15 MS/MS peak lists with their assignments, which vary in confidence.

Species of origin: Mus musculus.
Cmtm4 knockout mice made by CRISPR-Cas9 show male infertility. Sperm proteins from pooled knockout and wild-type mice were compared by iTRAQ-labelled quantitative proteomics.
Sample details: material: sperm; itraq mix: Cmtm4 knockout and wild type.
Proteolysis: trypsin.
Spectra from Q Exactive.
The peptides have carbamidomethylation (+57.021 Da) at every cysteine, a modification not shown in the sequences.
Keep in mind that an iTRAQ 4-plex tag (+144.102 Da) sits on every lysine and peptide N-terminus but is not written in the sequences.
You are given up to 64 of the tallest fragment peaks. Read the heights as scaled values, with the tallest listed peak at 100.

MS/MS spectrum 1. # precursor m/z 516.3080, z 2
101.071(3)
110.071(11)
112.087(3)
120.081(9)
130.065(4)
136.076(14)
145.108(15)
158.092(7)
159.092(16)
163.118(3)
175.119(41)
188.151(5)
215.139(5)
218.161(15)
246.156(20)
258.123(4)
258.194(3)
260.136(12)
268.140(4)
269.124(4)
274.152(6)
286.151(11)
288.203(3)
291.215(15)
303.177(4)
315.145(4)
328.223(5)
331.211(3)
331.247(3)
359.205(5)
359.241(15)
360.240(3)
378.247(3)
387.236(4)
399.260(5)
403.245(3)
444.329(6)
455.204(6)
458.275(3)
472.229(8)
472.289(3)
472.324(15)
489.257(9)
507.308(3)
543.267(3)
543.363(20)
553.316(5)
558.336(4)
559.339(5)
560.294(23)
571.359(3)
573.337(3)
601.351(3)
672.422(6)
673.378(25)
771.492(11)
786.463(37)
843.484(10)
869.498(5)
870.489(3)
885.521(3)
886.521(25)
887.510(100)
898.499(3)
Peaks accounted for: 175.119 -> y1, 303.177 -> y2, 489.257 -> y3, 560.294 -> y4, 673.378 -> y5, 786.463 -> y6, 246.156 -> b1, 359.241 -> b2, 472.324 -> b3, 543.363 -> b4, 158.092 -> y1-NH3, 286.151 -> y2-NH3, 472.229 -> y3-NH3, 543.267 -> y4-NH3, 218.161 -> a1, 331.247 -> a2, 444.329 -> a3, 507.308 -> p-H2O^2, 258.123 -> internal AW, 315.145 -> internal WQ, 101.071 -> imm(Q), 112.087 -> imm(R-NH3), 159.092 -> imm(W), 145.108 -> cleaved tag
Peptide call: TLLAWQR, probability 99%
Protein's organism: Mus musculus
Measured neutral mass: 1030.601 Da

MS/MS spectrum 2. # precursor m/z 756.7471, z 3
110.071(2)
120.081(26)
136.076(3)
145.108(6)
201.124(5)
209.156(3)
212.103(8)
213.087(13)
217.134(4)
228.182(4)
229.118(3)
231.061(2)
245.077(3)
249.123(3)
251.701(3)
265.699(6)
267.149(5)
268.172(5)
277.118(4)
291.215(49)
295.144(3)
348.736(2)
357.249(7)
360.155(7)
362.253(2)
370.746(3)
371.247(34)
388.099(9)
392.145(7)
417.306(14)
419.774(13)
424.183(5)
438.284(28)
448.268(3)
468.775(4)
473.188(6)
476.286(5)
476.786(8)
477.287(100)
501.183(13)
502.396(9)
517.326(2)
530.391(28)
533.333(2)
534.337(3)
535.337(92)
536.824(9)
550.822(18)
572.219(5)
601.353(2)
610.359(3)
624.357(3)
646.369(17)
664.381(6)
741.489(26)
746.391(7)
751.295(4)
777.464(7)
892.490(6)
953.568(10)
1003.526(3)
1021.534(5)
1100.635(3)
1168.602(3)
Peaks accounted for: 291.215 -> y1, 438.284 -> y2, 535.337 -> y3, 268.172 -> y3^2, 664.381 -> y4, 777.464 -> y5, 892.490 -> y6, 1021.534 -> y7, 1168.602 -> y8, 417.306 -> b1, 209.156 -> b1^2, 530.391 -> b2, 265.699 -> b2^2, 741.489 -> b4, 371.247 -> b4^2, 419.774 -> b5^2, 953.568 -> b6, 477.287 -> b6^2, 1100.635 -> b7, 550.822 -> b7^2, 624.357 -> b8^2, 746.391 -> b10^2, 517.326 -> y3-H2O, 646.369 -> y4-H2O, 1003.526 -> y7-H2O, 468.775 -> b6-NH3^2, 502.396 -> a2, 201.124 -> internal DL-CO, 212.103 -> internal PN, 213.087 -> internal PD, 229.118 -> internal DL, 245.077 -> internal ED, 249.123 -> internal FE-CO, 267.149 -> internal FF-CO, 277.118 -> internal FE, 295.144 -> internal FF, 360.155 -> internal PDF, 392.145 -> internal FED, 424.183 -> internal PNPD, 751.295 -> internal PDFFED, 120.081 -> imm(F), 145.108 -> cleaved tag
Peptide call: KIPNPDFFEDLEPFK, probability 99%
Protein's organism: Mus musculus
Measured neutral mass: 2267.219 Da

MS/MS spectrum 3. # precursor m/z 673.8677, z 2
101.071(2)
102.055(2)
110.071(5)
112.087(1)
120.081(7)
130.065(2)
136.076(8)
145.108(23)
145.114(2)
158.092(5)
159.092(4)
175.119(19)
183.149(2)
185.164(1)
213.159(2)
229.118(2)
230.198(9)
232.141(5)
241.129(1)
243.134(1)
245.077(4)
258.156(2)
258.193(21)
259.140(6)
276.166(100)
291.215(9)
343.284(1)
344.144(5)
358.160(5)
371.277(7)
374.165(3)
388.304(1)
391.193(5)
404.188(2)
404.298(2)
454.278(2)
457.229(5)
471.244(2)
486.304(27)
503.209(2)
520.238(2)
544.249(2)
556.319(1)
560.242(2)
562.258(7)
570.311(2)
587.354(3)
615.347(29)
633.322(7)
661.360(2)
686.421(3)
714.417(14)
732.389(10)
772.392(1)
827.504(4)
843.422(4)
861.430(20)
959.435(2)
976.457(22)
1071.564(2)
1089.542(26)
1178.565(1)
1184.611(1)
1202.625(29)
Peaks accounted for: 175.119 -> y1, 276.166 -> y2, 391.193 -> y3, 520.238 -> y4, 633.322 -> y5, 732.389 -> y6, 861.430 -> y7, 976.457 -> y8, 1089.542 -> y9, 258.193 -> b1, 371.277 -> b2, 486.304 -> b3, 615.347 -> b4, 714.417 -> b5, 827.504 -> b6, 1071.564 -> b8, 158.092 -> y1-NH3, 258.156 -> y2-H2O, 259.140 -> y2-NH3, 374.165 -> y3-NH3, 503.209 -> y4-NH3, 843.422 -> y7-H2O, 959.435 -> y8-NH3, 230.198 -> a1, 343.284 -> a2, 587.354 -> a4, 686.421 -> a5, 185.164 -> internal VI-CO, 213.159 -> internal VI, 229.118 -> internal ID, 243.134 -> internal IE, 245.077 -> internal DE, 344.144 -> internal DEV, 358.160 -> internal IDE, 457.229 -> internal IDEV, 471.244 -> internal EVIE, 102.055 -> imm(E), 112.087 -> imm(R-NH3), 145.108 -> cleaved tag
Peptide call: LIDEVIEDTR, probability 99%
Protein's organism: Mus musculus
Measured neutral mass: 1345.721 Da

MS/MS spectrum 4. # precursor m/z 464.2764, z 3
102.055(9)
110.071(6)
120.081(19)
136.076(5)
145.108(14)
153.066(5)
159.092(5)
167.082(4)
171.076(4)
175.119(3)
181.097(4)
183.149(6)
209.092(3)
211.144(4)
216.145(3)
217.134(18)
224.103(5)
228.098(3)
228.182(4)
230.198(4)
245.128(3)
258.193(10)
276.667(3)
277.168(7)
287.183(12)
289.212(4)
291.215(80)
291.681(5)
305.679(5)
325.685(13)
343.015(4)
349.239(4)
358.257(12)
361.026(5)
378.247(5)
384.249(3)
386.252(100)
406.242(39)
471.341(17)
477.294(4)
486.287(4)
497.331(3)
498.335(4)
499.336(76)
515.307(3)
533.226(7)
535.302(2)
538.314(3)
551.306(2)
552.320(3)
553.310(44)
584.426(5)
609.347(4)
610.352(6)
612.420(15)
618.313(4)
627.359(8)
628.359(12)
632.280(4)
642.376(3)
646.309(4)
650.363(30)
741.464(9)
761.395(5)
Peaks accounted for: 291.215 -> y1, 406.242 -> y2, 553.310 -> y3, 650.363 -> y4, 325.685 -> y4^2, 258.193 -> b1, 386.252 -> b2, 499.336 -> b3, 612.420 -> b4, 741.464 -> b5, 535.302 -> y3-H2O, 761.395 -> y5-H2O, 230.198 -> a1, 358.257 -> a2, 471.341 -> a3, 584.426 -> a4, 217.134 -> internal PF-CO, 245.128 -> internal PF, 102.055 -> imm(E), 120.081 -> imm(F), 145.108 -> cleaved tag
Peptide call: LQLLEPFDK, probability 99%
Protein's organism: Mus musculus
Measured neutral mass: 1389.807 Da

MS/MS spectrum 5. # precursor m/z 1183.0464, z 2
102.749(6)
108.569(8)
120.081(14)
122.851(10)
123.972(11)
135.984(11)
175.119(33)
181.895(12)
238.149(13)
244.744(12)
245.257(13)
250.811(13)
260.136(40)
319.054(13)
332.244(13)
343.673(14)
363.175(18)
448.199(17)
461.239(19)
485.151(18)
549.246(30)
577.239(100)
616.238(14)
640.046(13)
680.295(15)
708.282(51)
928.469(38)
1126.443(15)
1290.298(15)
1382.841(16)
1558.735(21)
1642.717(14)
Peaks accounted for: 175.119 -> y1, 928.469 -> y7, 1558.735 -> y13, 260.136 -> b1, 448.199 -> b3, 577.239 -> b4, 708.282 -> b5, 549.246 -> a4, 120.081 -> imm(F)
Peptide call: DMGEMVTQGQTDAQYMFLR, probability 90%
Protein's organism: Mus musculus
Measured neutral mass: 2364.078 Da

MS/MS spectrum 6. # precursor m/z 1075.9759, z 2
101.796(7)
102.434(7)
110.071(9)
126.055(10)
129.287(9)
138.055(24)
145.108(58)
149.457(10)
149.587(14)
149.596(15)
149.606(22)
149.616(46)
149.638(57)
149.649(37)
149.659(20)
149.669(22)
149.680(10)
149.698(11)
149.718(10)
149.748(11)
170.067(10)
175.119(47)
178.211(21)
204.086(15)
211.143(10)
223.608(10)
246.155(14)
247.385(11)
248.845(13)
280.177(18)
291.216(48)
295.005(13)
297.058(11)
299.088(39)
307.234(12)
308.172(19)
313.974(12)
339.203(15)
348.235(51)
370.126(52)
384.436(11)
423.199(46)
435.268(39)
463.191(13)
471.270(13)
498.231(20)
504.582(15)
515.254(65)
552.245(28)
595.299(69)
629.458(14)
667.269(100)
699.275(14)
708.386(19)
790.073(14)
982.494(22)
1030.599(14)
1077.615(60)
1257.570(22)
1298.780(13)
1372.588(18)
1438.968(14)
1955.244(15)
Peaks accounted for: 175.119 -> y1, 515.254 -> y5, 982.494 -> y9, 308.172 -> b1, 423.199 -> b2, 552.245 -> b3, 667.269 -> b4, 498.231 -> y5-NH3, 280.177 -> a1, 339.203 -> internal PLQ, 145.108 -> cleaved tag
Peptide call: YDEDIDNCPLQEGPGER, probability 90%
Protein's organism: Mus musculus
Measured neutral mass: 2149.937 Da

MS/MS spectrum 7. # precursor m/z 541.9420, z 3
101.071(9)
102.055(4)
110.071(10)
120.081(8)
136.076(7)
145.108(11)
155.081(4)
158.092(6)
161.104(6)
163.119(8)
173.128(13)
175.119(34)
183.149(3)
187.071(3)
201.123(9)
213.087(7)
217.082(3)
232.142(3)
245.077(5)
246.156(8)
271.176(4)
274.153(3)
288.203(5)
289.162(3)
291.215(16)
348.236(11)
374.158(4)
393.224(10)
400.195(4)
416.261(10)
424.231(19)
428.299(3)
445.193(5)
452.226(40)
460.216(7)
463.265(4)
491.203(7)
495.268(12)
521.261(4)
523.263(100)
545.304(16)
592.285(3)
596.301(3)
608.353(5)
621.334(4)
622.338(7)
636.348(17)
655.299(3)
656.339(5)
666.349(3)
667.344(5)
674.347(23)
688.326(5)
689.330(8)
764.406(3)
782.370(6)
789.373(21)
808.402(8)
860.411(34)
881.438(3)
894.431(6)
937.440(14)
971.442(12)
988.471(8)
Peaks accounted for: 175.119 -> y1, 288.203 -> y2, 416.261 -> y3, 545.304 -> y4, 674.347 -> y5, 789.373 -> y6, 860.411 -> y7, 988.471 -> y8, 232.142 -> b1, 289.162 -> b2, 452.226 -> b3, 523.263 -> b4, 636.348 -> b5, 764.406 -> b6, 158.092 -> y1-NH3, 271.176 -> y2-NH3, 656.339 -> y5-H2O, 971.442 -> y8-NH3, 688.326 -> y12-NH3^2, 424.231 -> a3, 495.268 -> a4, 608.353 -> a5, 187.071 -> internal AD, 217.082 -> internal DE-CO, 245.077 -> internal DE, 101.071 -> imm(Q), 102.055 -> imm(E), 136.076 -> imm(Y), 145.108 -> cleaved tag
Peptide call: SGYAIQADEEQLR, probability 99%
Protein's organism: Mus musculus
Measured neutral mass: 1622.804 Da

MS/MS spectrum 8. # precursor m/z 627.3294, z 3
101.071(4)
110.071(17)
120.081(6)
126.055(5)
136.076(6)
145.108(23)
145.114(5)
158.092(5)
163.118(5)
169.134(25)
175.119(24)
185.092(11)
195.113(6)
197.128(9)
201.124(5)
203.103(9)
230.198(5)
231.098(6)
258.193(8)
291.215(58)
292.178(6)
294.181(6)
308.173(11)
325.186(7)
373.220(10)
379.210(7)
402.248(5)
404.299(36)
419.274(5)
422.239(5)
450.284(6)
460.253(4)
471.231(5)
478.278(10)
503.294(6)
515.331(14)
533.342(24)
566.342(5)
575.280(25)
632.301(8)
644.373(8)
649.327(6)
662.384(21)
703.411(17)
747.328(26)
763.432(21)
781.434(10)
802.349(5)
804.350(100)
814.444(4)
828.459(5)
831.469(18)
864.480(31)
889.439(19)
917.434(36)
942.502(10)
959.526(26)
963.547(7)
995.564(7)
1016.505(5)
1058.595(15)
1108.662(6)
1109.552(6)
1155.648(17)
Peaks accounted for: 291.215 -> y1, 404.299 -> y2, 533.342 -> y3, 662.384 -> y4, 763.432 -> y5, 864.480 -> y6, 963.547 -> y7, 258.193 -> b1, 373.220 -> b2, 460.253 -> b3, 575.280 -> b4, 632.301 -> b5, 747.328 -> b6, 804.350 -> b7, 917.434 -> b8, 1016.505 -> b9, 515.331 -> y3-H2O, 644.373 -> y4-H2O, 230.198 -> a1, 889.439 -> a8, 185.092 -> internal TT-H2O, 201.124 -> internal VT, 203.103 -> internal TT, 231.098 -> internal TE, 145.108 -> cleaved tag
Peptide call: IDSDGDGLVTTEELK, probability 99%
Protein's organism: Mus musculus
Measured neutral mass: 1878.966 Da

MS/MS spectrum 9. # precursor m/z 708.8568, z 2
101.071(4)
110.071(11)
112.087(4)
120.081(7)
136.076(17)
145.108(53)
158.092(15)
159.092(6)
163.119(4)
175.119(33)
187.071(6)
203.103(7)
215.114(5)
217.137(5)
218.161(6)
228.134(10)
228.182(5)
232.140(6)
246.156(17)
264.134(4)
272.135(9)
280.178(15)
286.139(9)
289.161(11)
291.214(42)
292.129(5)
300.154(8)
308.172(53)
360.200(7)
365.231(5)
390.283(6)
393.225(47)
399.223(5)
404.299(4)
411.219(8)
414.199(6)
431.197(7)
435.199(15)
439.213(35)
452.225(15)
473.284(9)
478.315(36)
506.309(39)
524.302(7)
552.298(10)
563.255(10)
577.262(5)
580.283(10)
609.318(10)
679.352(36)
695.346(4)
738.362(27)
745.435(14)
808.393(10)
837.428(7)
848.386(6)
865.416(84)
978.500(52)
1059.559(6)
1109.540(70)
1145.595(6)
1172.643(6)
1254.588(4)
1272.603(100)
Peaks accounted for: 175.119 -> y1, 232.140 -> y2, 289.161 -> y3, 452.225 -> y4, 580.283 -> y5, 679.352 -> y6, 808.393 -> y7, 865.416 -> y8, 978.500 -> y9, 1109.540 -> y10, 308.172 -> b1, 439.213 -> b2, 552.298 -> b3, 609.318 -> b4, 738.362 -> b5, 837.428 -> b6, 158.092 -> y1-NH3, 215.114 -> y2-NH3, 272.135 -> y3-NH3, 435.199 -> y4-NH3, 563.255 -> y5-NH3, 848.386 -> y8-NH3, 280.178 -> a1, 411.219 -> a2, 524.302 -> a3, 187.071 -> internal GE, 228.134 -> internal VQ, 264.134 -> internal QY-CO, 286.139 -> internal GEV, 292.129 -> internal QY, 300.154 -> internal IGE, 399.223 -> internal IGEV, 414.199 -> internal GEVQ, 431.197 -> internal MIGE, 101.071 -> imm(Q), 112.087 -> imm(R-NH3), 136.076 -> imm(Y), 145.108 -> cleaved tag
Peptide call: YMIGEVQYGGR, probability 99%
Protein's organism: Mus musculus
Measured neutral mass: 1415.699 Da

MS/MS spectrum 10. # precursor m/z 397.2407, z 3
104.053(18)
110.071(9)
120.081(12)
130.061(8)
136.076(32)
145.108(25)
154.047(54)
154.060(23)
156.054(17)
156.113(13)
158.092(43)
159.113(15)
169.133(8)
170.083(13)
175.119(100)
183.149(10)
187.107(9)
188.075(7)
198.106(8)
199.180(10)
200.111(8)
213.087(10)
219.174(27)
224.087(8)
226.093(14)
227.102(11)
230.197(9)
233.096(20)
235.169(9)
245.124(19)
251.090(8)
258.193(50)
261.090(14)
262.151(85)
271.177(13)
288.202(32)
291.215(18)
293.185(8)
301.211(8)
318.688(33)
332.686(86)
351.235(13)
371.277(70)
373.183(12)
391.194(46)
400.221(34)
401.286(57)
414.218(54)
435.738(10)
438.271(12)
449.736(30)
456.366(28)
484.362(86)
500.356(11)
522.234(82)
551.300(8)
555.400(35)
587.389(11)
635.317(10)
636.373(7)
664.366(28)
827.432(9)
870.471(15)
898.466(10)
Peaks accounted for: 175.119 -> y1, 262.151 -> y2, 391.194 -> y3, 522.234 -> y4, 635.317 -> y5, 258.193 -> b1, 371.277 -> b2, 484.362 -> b3, 555.400 -> b4, 158.092 -> y1-NH3, 245.124 -> y2-NH3, 373.183 -> y3-H2O, 230.197 -> a1, 456.366 -> a3, 233.096 -> internal ME-CO, 261.090 -> internal ME, 104.053 -> imm(M), 145.108 -> cleaved tag
Peptide call: LLLAIMESR, probability 50%; or LLLALMESR, probability 50%
Mass alone cannot separate the I and L versions.
Measured neutral mass: 1188.700 Da

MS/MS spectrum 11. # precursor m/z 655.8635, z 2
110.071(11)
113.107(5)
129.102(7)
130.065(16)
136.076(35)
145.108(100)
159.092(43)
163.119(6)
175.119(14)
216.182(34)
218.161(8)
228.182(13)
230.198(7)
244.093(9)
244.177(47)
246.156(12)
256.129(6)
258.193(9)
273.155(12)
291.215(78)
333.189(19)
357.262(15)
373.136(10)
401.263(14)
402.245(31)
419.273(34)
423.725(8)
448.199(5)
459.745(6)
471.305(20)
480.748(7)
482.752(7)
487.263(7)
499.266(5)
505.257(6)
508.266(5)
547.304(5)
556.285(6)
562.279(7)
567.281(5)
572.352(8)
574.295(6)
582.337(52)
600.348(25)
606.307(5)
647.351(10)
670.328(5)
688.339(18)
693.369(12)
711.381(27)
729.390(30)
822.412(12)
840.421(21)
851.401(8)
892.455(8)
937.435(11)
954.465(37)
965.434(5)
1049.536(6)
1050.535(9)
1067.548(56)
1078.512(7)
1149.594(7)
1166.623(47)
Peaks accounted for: 291.215 -> y1, 419.273 -> y2, 582.337 -> y3, 711.381 -> y4, 840.421 -> y5, 954.465 -> y6, 1067.548 -> y7, 244.177 -> b1, 357.262 -> b2, 471.305 -> b3, 600.348 -> b4, 729.390 -> b5, 892.455 -> b6, 401.263 -> y2-H2O, 402.245 -> y2-NH3, 693.369 -> y4-H2O, 822.412 -> y5-H2O, 937.435 -> y6-NH3, 1049.536 -> y7-H2O, 216.182 -> a1, 572.352 -> a4, 647.351 -> p-NH3^2, 244.093 -> internal NE, 373.136 -> internal NEE, 136.076 -> imm(Y), 145.108 -> cleaved tag
Peptide call: VLNEEYQK, probability 99%
Protein's organism: Mus musculus
Measured neutral mass: 1309.712 Da

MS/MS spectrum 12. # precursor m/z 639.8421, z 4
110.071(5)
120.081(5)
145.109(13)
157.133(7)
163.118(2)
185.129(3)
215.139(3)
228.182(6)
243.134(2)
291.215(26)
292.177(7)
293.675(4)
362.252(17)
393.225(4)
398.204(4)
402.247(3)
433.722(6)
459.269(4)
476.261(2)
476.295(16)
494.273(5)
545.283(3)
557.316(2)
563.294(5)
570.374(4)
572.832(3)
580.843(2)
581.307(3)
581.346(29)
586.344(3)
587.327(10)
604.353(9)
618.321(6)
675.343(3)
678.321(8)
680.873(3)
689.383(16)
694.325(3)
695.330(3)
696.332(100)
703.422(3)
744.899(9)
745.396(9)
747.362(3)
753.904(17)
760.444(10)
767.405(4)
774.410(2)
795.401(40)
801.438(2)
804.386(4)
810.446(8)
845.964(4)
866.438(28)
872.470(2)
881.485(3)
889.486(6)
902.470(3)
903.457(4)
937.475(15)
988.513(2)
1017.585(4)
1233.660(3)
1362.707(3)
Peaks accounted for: 291.215 -> y1, 362.252 -> y2, 476.295 -> y3, 604.353 -> y4, 703.422 -> y5, 760.444 -> y6, 889.486 -> y7, 581.346 -> y8^2, 689.383 -> y10^2, 753.904 -> y11^2, 810.446 -> y12^2, 845.964 -> y13^2, 881.485 -> y14^2, 292.177 -> b1, 393.225 -> b2, 494.273 -> b3, 581.307 -> b4, 696.332 -> b5, 795.401 -> b6, 866.438 -> b7, 937.475 -> b8, 459.269 -> y3-NH3, 586.344 -> y4-H2O, 587.327 -> y4-NH3, 572.832 -> y8-NH3^2, 680.873 -> y10-NH3^2, 744.899 -> y11-H2O^2, 745.396 -> y11-NH3^2, 801.438 -> y12-H2O^2, 476.261 -> b3-H2O, 563.294 -> b4-H2O, 678.321 -> b5-H2O, 767.405 -> a6, 157.133 -> internal AI-CO, 185.129 -> internal AI, 215.139 -> internal IE-CO, 243.134 -> internal IE, 402.247 -> internal KE, 618.321 -> internal ETDK, 120.081 -> imm(F), 145.109 -> cleaved tag
Peptide call: FTTSDVAAIETDKEGVQNAK, probability 99%
Protein's organism: Mus musculus
Measured neutral mass: 2555.339 Da

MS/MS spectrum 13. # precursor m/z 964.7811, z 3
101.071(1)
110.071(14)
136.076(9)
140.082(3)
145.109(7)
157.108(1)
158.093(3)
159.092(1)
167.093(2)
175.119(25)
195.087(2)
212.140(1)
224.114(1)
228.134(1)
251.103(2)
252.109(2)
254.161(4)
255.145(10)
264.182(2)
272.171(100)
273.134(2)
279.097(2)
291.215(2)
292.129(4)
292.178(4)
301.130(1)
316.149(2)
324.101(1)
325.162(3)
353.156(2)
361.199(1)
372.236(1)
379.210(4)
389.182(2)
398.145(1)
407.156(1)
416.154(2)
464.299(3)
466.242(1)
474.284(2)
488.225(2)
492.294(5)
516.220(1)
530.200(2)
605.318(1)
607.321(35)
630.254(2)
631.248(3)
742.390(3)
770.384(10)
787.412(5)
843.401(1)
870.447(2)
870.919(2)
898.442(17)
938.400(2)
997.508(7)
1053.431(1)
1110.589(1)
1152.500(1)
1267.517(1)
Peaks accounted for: 175.119 -> y1, 272.171 -> y2, 938.400 -> y7, 1053.431 -> y8, 1152.500 -> y9, 1267.517 -> y10, 292.178 -> b1, 379.210 -> b2, 492.294 -> b3, 607.321 -> b4, 770.384 -> b5, 898.442 -> b6, 997.508 -> b7, 1110.589 -> b8, 870.919 -> b14^2, 157.108 -> y1-H2O, 158.093 -> y1-NH3, 254.161 -> y2-H2O, 255.145 -> y2-NH3, 361.199 -> b2-H2O, 474.284 -> b3-H2O, 264.182 -> a1, 464.299 -> a3, 742.390 -> a5, 870.447 -> a6, 167.093 -> internal GH-CO, 195.087 -> internal GH, 228.134 -> internal QV, 251.103 -> internal DY-CO, 252.109 -> internal GGH, 273.134 -> internal HY-CO, 279.097 -> internal DY, 292.129 -> internal YQ, 301.130 -> internal HY, 316.149 -> internal SLD, 324.101 -> internal CY, 353.156 -> internal TGGH, 407.156 -> internal DYQ, 416.154 -> internal HYD, 101.071 -> imm(Q), 110.071 -> imm(H), 136.076 -> imm(Y), 145.109 -> cleaved tag
Peptide call: FSLDYQVITGGHYDVDCYVEDPR, probability 99%
Protein's organism: Mus musculus
Measured neutral mass: 2891.321 Da

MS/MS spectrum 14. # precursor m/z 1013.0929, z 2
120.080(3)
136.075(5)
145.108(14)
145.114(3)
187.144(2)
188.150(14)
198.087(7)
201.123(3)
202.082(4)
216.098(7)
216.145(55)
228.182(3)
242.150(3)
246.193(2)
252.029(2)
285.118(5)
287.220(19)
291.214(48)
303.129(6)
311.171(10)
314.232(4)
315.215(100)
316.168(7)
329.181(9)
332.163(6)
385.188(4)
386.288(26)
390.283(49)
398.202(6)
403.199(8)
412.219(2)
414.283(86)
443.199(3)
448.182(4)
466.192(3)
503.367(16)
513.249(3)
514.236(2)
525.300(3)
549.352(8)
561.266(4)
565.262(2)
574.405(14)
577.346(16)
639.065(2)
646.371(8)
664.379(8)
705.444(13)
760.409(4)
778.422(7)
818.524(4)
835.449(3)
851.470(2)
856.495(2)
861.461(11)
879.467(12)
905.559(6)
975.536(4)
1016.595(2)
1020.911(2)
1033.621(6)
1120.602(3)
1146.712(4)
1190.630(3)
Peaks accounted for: 291.214 -> y1, 390.283 -> y2, 503.367 -> y3, 574.405 -> y4, 705.444 -> y5, 818.524 -> y6, 905.559 -> y7, 1033.621 -> y8, 1146.712 -> y9, 216.145 -> b1, 315.215 -> b2, 414.283 -> b3, 577.346 -> b4, 664.379 -> b5, 778.422 -> b6, 879.467 -> b7, 1120.602 -> b9, 1016.595 -> y8-NH3, 646.371 -> b5-H2O, 760.409 -> b6-H2O, 861.461 -> b7-H2O, 975.536 -> b8-NH3, 188.150 -> a1, 287.220 -> a2, 386.288 -> a3, 549.352 -> a4, 851.470 -> a7, 198.087 -> internal NT-H2O, 201.123 -> internal SI, 202.082 -> internal SN, 216.098 -> internal NT, 242.150 -> internal IQ, 285.118 -> internal SNT-H2O, 303.129 -> internal SNT, 311.171 -> internal NTI-H2O, 316.168 -> internal IMA, 329.181 -> internal NTI, 332.163 -> internal SIM, 403.199 -> internal SIMA, 466.192 -> internal YSNT, 136.075 -> imm(Y), 145.108 -> cleaved tag
Peptide call: AVVYSNTIQSIMAIVK, probability 90%
Protein's organism: Mus musculus
Measured neutral mass: 2024.171 Da

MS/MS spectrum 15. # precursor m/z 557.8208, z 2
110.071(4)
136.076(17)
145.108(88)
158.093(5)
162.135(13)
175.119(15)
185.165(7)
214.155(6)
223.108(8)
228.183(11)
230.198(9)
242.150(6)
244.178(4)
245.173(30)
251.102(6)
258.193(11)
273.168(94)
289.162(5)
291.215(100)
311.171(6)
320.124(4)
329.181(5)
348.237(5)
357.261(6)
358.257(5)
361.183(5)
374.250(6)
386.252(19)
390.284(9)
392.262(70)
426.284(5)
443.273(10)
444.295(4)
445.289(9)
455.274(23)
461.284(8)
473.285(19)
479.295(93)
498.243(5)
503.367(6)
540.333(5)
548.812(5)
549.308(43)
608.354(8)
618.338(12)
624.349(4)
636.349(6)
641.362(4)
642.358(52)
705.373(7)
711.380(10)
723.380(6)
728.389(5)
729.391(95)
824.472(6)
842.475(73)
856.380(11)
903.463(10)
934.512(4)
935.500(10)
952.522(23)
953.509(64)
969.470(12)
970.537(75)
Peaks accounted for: 291.215 -> y1, 392.262 -> y2, 479.295 -> y3, 642.358 -> y4, 729.391 -> y5, 842.475 -> y6, 273.168 -> b1, 386.252 -> b2, 473.285 -> b3, 636.349 -> b4, 723.380 -> b5, 374.250 -> y2-H2O, 461.284 -> y3-H2O, 624.349 -> y4-H2O, 711.380 -> y5-H2O, 824.472 -> y6-H2O, 455.274 -> b3-H2O, 618.338 -> b4-H2O, 705.373 -> b5-H2O, 245.173 -> a1, 358.257 -> a2, 445.289 -> a3, 608.354 -> a4, 548.812 -> p-H2O^2, 549.308 -> p-NH3^2, 223.108 -> internal SY-CO, 251.102 -> internal SY, 136.076 -> imm(Y), 145.108 -> cleaved tag
Peptide call: QLSYSTK, probability 99%
Protein's organism: Mus musculus
Measured neutral mass: 1113.627 Da